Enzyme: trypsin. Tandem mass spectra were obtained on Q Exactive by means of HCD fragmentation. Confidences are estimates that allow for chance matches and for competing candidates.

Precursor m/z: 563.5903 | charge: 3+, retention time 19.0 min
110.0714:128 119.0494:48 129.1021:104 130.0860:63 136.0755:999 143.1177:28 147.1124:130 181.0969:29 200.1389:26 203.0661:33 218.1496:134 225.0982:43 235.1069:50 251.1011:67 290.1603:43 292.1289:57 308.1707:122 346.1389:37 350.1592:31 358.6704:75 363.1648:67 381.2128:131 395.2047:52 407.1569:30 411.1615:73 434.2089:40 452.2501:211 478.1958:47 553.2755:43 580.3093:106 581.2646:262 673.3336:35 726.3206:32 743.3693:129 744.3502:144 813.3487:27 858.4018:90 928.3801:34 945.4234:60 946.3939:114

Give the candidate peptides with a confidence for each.
AVHSGEYSDYQAYAK
Assignment confidence: high

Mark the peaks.
y1 147.1124
y2 218.1496
y3 381.2128
y4 452.2501
y5 580.3093
y6 743.3693
y7 858.4018
y8 945.4234
b3 308.1707
b4 395.2047
b6 581.2646
b9 946.3939
y1-H2O 129.1021
y1-NH3 130.0860
y2-H2O 200.1389
b3-H2O 290.1603
b5-H2O 434.2089
b7-H2O 726.3206
b8-H2O 813.3487
b9-H2O 928.3801
a2 143.1177
a6 553.2755
int(SD) 203.0661
int(HS) 225.0982
int(AY) 235.1069
int(YS) 251.1011
int(YQ) 292.1289
int(YQA) 363.1648
int(DYQ) 407.1569
int(HSGE) 411.1615
int(DYQA) 478.1958
immonium H 110.0714
immonium Y 136.0755

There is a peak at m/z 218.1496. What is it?
What appears at m/z 218.1496 is y2, namely the last 2 residues (AK), charge 1+.

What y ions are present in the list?
y1, y2, y3, y4, y5, y6, y7 and y8.

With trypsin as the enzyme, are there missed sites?
None were missed.